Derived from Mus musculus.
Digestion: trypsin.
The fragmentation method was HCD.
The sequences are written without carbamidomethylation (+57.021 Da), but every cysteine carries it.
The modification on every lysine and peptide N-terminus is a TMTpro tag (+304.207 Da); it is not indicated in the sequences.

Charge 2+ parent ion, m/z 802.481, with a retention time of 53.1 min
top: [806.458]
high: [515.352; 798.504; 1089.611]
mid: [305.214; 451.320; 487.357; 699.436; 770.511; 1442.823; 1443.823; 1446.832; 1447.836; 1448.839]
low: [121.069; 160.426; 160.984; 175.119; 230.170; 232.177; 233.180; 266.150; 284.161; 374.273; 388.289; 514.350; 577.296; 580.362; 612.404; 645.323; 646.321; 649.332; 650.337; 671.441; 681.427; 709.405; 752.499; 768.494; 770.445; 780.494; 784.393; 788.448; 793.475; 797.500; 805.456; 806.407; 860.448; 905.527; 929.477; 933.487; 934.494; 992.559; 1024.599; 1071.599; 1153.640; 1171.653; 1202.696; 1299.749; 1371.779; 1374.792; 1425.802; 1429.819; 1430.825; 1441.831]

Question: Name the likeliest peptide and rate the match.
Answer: PLPSVPEEK
Assignment confidence: very strong

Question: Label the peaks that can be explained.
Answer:
451.320,y(1)
580.362,y(2)
709.405,y(3)
806.458,y(4)
905.527,y(5)
992.559,y(6)
1089.611,y(7)
1202.696,y(8)
515.352,b(2)
612.404,b(3)
699.436,b(4)
798.504,b(5)
1024.599,b(7)
1153.640,b(8)
788.448,y(4)-H2O
1071.599,y(7)-H2O
681.427,b(4)-H2O
780.494,b(5)-H2O
374.273,a(1)
487.357,a(2)
671.441,a(4)
770.511,a(5)
793.475,p-H2O^2+
266.150,PSV-H2O internal
284.161,PSV internal
305.214,intact tag

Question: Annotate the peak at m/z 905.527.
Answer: The peak at m/z 905.527 is y(5): the last 5 residues (VPEEK), charge 1+.

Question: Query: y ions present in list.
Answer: y1, y2, y3, y4, y5, y6, y7 and y8.

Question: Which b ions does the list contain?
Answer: b2, b3, b4, b5, b7 and b8.